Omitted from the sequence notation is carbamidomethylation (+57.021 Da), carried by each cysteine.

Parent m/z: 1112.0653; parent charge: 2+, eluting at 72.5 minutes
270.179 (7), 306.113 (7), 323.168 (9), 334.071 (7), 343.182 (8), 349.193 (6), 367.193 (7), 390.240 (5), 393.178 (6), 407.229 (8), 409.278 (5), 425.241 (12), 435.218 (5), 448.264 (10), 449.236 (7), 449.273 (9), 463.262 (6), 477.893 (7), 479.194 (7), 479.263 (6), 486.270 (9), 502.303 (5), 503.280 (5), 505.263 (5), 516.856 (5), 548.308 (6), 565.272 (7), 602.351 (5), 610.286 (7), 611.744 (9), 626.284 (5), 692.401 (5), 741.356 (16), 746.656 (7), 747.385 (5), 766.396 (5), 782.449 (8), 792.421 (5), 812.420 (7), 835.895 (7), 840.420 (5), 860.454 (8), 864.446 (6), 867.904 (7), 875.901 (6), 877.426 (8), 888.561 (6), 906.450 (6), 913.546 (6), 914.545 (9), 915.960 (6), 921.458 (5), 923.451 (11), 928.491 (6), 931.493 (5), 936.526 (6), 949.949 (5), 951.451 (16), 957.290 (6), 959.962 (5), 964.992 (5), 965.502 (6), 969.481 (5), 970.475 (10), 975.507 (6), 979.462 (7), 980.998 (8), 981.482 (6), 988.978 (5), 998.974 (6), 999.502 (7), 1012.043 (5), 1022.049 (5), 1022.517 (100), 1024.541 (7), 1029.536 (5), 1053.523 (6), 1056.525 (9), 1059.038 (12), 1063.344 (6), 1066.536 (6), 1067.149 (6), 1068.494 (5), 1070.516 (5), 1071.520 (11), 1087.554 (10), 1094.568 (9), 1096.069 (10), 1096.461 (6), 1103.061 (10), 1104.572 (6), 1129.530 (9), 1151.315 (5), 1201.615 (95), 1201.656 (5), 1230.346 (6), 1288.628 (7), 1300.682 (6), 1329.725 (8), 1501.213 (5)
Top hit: YLAVTPDYVPPLGNFDVETL, low
Measured neutral mass: 2222.116 Da
Fragment annotation: PPLGN internal = 479.263 | b5 = 548.308 | b8 = 923.451 | b9 = 1022.517 | precursor-H2O^2 = 1103.061 | y10 = 1104.572 | y11 = 1201.615 | y12 = 1300.682 | b12 = 1329.725

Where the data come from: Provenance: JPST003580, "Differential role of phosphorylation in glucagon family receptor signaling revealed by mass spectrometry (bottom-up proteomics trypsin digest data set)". Sample source (organism): Homo sapiens. Sample conditions: strain: FreeStyle 293-F; material: cells; treatment: glucagon (1-29); dose: 1 µM; time: 10 min. Proteins were digested with trypsin.